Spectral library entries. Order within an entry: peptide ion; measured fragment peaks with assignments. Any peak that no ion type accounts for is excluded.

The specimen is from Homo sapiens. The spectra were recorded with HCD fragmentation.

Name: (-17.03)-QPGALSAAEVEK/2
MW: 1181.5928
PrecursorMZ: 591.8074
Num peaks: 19
129.103 12 y1-H2O
130.087 7 y1-NH3
147.113 11 y1
159.077 8 int. SA
201.125 7 int. LS
209.093 26 b2
238.120 26 a3
258.146 8 y2-H2O
266.116 7 b3
276.158 10 y2
309.157 74 a4
337.152 79 b4
375.227 12 y3
422.240 9 a5
450.238 13 b5
575.307 15 y5
646.343 28 y6
733.376 100 y7
846.457 30 y8
P(correct): 0.99